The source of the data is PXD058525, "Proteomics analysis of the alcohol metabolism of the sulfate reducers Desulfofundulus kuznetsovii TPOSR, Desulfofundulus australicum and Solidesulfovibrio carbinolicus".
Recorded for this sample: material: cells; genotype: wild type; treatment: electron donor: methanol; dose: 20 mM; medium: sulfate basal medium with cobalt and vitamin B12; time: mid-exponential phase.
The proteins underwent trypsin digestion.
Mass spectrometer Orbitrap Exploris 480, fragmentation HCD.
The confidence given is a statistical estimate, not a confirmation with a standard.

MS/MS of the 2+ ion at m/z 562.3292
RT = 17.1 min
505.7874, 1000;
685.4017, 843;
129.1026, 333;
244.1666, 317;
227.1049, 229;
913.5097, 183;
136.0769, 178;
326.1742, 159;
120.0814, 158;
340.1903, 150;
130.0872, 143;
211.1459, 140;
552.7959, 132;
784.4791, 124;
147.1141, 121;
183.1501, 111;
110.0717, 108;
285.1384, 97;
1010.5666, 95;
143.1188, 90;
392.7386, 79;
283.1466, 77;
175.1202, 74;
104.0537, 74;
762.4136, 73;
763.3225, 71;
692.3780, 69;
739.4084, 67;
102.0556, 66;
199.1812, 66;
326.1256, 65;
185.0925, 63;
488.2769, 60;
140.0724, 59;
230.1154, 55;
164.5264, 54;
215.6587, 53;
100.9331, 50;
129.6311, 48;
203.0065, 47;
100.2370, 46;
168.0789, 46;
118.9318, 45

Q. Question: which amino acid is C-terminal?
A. Arginine (R).

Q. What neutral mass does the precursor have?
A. Taking the proton mass 1.00728 off the m/z and then multiplying by 2 gives 1122.644 Da.

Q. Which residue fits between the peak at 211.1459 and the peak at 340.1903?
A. That is a gap of 129.0444, so it matches glutamate (E) (residue mass 129.0426).

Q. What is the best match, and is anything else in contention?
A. LPEVPKDAVR
Est. probability: 99%

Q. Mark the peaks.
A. 505.7874 -> y9++, 685.4017 -> y6, 227.1049 -> int PE, 913.5097 -> y8, 326.1742 -> int PEV, 340.1903 -> b3, 211.1459 -> b2, 784.4791 -> y7, 183.1501 -> a2, 1010.5666 -> y9, 392.7386 -> y7++, 175.1202 -> y1, 762.4136 -> b7-NH3, 102.0556 -> E immonium

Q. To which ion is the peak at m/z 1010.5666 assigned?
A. m/z 1010.5666, ion y9, the last 9 residues (PEVPKDAVR), charge 1+.